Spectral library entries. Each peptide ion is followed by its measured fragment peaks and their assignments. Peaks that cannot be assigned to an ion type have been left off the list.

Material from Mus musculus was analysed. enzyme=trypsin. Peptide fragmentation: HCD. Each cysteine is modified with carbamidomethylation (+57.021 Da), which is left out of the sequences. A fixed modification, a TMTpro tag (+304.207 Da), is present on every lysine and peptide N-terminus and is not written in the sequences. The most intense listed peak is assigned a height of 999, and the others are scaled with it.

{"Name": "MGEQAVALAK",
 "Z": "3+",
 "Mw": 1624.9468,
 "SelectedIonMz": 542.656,
 "peaks": [[143.118, 49, "int(AV-CO)"], [157.133, 140, "int(AL-CO)"], [171.113, 57, "int(AV)"], [185.128, 80, "int(AL)"], [187.071, 96, "int(GE)"], [305.214, 52, "cleaved tag"], [315.130, 44, "int(GEQ)"], [436.255, 242, "b1"], [451.320, 588, "y1"], [493.277, 131, "b2"], [522.358, 838, "y2"], [622.320, 436, "b3"], [635.442, 356, "y3"], [706.479, 369, "y4"], [750.378, 537, "b4"], [793.421, 60, "a5"], [821.415, 999, "b5"], [920.485, 130, "b6"], [991.521, 147, "b7"]]}
How sure: near certain, 99%

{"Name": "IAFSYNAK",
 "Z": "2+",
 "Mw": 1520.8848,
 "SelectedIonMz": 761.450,
 "peaks": [[305.214, 393, "cleaved tag"], [390.304, 380, "a1"], [418.298, 999, "b1"], [451.320, 659, "y1"], [489.336, 684, "b2"], [522.357, 190, "y2"], [636.403, 738, "b3"], [723.436, 371, "b4"], [752.936, 173, "prec-NH3++"], [799.463, 259, "y4"], [868.492, 136, "b5-H2O"], [886.497, 566, "b5"], [1000.543, 294, "b6"], [1033.564, 336, "y6"], [1071.575, 332, "b7"], [1104.600, 821, "y7"]]}
How sure: near certain, 99%

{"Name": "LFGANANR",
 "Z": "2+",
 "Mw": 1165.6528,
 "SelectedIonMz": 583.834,
 "peaks": [[158.092, 196, "y1-NH3"], [175.119, 768, "y1"], [272.135, 285, "y2-NH3"], [305.214, 226, "cleaved tag"], [390.303, 248, "a1"], [418.298, 841, "b1"], [457.215, 147, "y4-NH3"], [565.366, 357, "b2"], [574.829, 350, "prec-H2O++"], [575.320, 459, "prec-NH3++"], [602.300, 305, "y6"], [622.388, 342, "b3"], [693.425, 491, "b4"], [749.368, 999, "y7"], [807.467, 505, "b5"], [878.506, 305, "b6"], [992.541, 281, "b7"]]}
How sure: near certain, 99%

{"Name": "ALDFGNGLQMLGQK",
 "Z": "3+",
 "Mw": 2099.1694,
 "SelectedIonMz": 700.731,
 "peaks": [[120.081, 235, "imm(F)"], [260.106, 57, "int(QM)"], [305.214, 88, "cleaved tag"], [376.251, 87, "b1"], [451.320, 659, "y1"], [489.335, 90, "b2"], [562.351, 121, "y2-NH3"], [579.378, 293, "y2"], [604.362, 395, "b3"], [619.373, 67, "y3-NH3"], [636.400, 999, "y3"], [749.485, 334, "y4"], [808.452, 177, "b5"], [880.525, 176, "y5"], [922.494, 190, "b6"], [979.517, 631, "b7"], [1008.587, 78, "y6"], [1092.601, 265, "b8"], [1220.661, 100, "b9"]]}
How sure: near certain, 99%

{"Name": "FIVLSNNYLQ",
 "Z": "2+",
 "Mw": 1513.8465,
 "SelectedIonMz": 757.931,
 "peaks": [[136.076, 294, "imm(Y)"], [147.076, 412, "y1"], [243.134, 52, "y2-NH3"], [250.119, 61, "int(NY-CO)"], [260.160, 304, "y2"], [278.114, 42, "int(NY)"], [305.215, 48, "cleaved tag"], [316.126, 56, "int(SNN)"], [452.283, 212, "b1"], [565.367, 454, "b2"], [664.435, 999, "b3"], [777.519, 609, "b4"], [846.544, 67, "b5-H2O"], [864.549, 188, "b5"], [960.582, 46, "b6-H2O"], [978.593, 105, "b6"], [1064.640, 47, "a7"], [1092.636, 355, "b7"], [1255.702, 176, "b8"]]}
How sure: near certain, 99%